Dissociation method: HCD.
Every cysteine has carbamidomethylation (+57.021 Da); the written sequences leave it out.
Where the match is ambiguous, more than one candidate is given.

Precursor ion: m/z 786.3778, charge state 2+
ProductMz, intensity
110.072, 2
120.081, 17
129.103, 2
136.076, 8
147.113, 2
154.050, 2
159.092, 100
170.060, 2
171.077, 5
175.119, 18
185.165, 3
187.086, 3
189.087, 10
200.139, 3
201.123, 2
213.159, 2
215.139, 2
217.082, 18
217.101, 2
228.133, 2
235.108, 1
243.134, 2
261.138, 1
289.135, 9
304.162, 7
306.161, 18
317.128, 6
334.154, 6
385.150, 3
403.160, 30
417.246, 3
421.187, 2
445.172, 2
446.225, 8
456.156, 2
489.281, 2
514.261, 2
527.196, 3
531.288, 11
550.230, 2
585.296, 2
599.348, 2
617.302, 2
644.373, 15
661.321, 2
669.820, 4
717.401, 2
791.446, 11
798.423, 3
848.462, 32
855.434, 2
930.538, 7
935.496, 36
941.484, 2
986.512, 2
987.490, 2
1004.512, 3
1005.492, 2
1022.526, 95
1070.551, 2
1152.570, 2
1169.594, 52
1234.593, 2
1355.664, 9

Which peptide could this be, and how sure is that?
SEWFSSGFLNLER (confidence 99%)

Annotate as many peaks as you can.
{"W immonium": 159.092, "y9": 1022.526, "y10": 1169.594, "y8": 935.496, "y7": 848.462, "b3": 403.160, "b2": 217.082, "int WF-CO": 306.161, "y1": 175.119, "F immonium": 120.081, "y5": 644.373, "y6": 791.446, "y4": 531.288, "a2": 189.087, "y11": 1355.664, "y2": 304.162, "int WF": 334.154, "int LN-CO": 200.139, "b3-H2O": 385.150, "y9-H2O": 1004.512, "y3": 417.246, "b4": 550.230, "int LE": 243.134, "int WFS": 421.187, "y9-NH3": 1005.492, "y4-NH3": 514.261, "y10-NH3": 1152.570, "int LN": 228.133, "int LE-CO": 215.139, "y10++": 585.296, "int FS": 235.108}

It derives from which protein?
Malonyl-CoA decarboxylase, mitochondrial (MLYCD, O95822), residues 187 to 199.

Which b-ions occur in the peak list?
b2, b3 and b4.

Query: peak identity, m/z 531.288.
The ion observed at m/z 531.288 is y4. It represents the last 4 residues (NLER), charge 1+.

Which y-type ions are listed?
y1, y2, y3, y4, y5, y6, y7, y8, y9, y10 and y11.